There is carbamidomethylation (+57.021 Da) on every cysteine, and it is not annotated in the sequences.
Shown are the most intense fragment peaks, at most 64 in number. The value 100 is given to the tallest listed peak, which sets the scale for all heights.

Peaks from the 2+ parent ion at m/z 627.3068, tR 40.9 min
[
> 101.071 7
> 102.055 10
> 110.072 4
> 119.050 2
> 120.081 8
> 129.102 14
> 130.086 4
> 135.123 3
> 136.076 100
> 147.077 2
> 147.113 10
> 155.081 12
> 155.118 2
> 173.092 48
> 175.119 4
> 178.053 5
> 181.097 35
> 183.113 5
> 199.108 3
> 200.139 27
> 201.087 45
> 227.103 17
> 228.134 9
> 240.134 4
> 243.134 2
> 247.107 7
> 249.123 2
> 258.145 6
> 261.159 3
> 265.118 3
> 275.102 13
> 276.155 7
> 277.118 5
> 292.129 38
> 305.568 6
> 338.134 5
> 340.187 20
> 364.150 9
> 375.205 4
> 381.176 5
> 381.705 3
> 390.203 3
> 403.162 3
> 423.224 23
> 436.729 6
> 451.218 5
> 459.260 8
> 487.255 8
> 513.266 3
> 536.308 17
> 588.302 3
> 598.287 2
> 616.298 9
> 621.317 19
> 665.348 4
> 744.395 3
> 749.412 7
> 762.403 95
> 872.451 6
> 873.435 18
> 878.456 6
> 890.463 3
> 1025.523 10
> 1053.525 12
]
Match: AEYQPELFEK 99%
Chemical formula: C58H84N12O19; Mass error: +1.2 ppm; Cleavages seen: 8 of 9; Protein match: Collagen alpha-3(VI) chain (Col6a3, E9PWQ3); Protein positions: 1901-1910; Order not fixed by the main ion series: A1-E2
Peaks accounted for: Q immonium 101.071 | E immonium 102.055 | F immonium 120.081 | y1-H2O 129.102 | y1-NH3 130.086 | Y immonium 136.076 | y1 147.113 | a2 173.092 | int. PE-CO 199.108 | b2 201.087 | int. PE 227.103 | int. EL 243.134 | int. FE-CO 249.123 | y2-H2O 258.145 | int. LF 261.159 | y2 276.155 | int. FE 277.118 | int. YQ 292.129 | int. PEL 340.187 | b3 364.150 | y6^2 381.705 | int. ELF 390.203 | y3 423.224 | y7-H2O^2 436.729 | int. PELF 487.255 | y4 536.308 | int. PELFE 616.298 | y5 665.348 | y6-H2O 744.395 | y6 762.403 | y7-H2O 872.451 | y7-NH3 873.435 | y7 890.463 | y8 1053.525

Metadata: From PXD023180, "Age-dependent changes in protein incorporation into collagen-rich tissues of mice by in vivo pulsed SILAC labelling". The sample is from Mus musculus. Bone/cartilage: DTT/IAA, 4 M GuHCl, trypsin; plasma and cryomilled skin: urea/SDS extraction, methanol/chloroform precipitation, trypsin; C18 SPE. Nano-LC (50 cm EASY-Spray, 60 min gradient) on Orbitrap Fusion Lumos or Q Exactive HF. Experimental condition: treatment: pulsed SILAC heavy lysine diet. Protein cleavage by trypsin. How were the ions fragmented? By HCD.